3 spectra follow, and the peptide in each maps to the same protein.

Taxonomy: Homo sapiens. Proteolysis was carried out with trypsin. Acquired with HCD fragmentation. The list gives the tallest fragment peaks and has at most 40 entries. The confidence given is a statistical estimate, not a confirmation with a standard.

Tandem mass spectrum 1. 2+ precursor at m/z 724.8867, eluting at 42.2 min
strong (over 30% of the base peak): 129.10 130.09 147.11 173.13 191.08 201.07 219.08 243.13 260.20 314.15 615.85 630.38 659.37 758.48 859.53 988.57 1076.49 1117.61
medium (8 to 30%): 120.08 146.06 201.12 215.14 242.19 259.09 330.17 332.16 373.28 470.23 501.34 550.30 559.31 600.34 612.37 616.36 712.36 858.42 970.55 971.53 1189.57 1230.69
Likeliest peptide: MSLEETKEQILK, probability 99%
Peak identities: [(129.10, "y1-H2O"), (130.09, "y1-NH3"), (147.11, "y1"), (173.13, "int. SL-CO"), (191.08, "a2"), (201.07, "b2-H2O"), (201.12, "int. SL"), (215.14, "int. LE-CO"), (219.08, "b2"), (242.19, "y2-H2O"), (243.13, "int. LE"), (259.09, "int. EE"), (260.20, "y2"), (314.15, "b3-H2O"), (330.17, "int. SLE"), (332.16, "b3"), (373.28, "y3"), (501.34, "y4"), (550.30, "y9-H2O²⁺"), (559.31, "y9²⁺"), (612.37, "y5-H2O"), (615.85, "y10²⁺"), (630.38, "y5"), (659.37, "y11²⁺"), (758.48, "y6"), (859.53, "y7"), (970.55, "y8-H2O"), (971.53, "y8-NH3"), (988.57, "y8"), (1076.49, "b9"), (1117.61, "y9"), (1189.57, "b10"), (1230.69, "y10")]

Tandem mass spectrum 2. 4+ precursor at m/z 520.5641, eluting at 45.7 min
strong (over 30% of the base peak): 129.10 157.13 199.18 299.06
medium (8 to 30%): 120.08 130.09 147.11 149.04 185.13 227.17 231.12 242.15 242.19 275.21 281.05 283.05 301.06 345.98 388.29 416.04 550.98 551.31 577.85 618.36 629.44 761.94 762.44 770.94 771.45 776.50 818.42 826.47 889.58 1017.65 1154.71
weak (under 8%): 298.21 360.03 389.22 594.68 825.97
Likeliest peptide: LLALQEEKHQLFLQLKK, probability 99%
Peak identities: [(120.08, "imm(F)"), (129.10, "y1-H2O"), (130.09, "y1-NH3"), (147.11, "y1"), (157.13, "int. LA-CO"), (185.13, "int. LA"), (199.18, "a2"), (227.17, "b2"), (242.15, "int. LQ"), (242.19, "int. LK"), (275.21, "y2"), (298.21, "b3"), (388.29, "y3"), (389.22, "int. QLF"), (577.85, "y9²⁺"), (594.68, "y14³⁺"), (618.36, "y15³⁺"), (629.44, "y5"), (761.94, "y12-H2O²⁺"), (762.44, "y12-NH3²⁺"), (770.94, "y12²⁺"), (771.45, "y12²⁺ 13C"), (776.50, "y6"), (825.97, "y13-H2O²⁺"), (826.47, "y13-NH3²⁺"), (889.58, "y7"), (1017.65, "y8"), (1154.71, "y9")]

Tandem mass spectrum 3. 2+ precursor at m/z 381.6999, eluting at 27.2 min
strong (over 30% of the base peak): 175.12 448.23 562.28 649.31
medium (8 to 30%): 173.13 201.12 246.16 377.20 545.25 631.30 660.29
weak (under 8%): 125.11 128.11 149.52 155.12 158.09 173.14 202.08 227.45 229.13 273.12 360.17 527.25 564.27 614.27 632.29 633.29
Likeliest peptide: LSNAMAR, probability 99%
Peak identities: [(158.09, "y1-NH3"), (173.13, "a2"), (175.12, "y1"), (201.12, "b2"), (202.08, "int. SN"), (229.13, "y2-NH3"), (246.16, "y2"), (273.12, "int. SNA"), (360.17, "y3-NH3"), (377.20, "y3"), (448.23, "y4"), (545.25, "y5-NH3"), (562.28, "y5"), (631.30, "y6-H2O"), (632.29, "y6-NH3"), (649.31, "y6")]

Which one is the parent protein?
G protein pathway suppressor 2 (GPS2, Q13227).

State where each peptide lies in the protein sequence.
LSNAMAR (10-16), MSLEETKEQILK (60-71), LLALQEEKHQLFLQLKK (76-92).

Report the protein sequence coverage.
Together they cover 36 out of 327 residues (11%).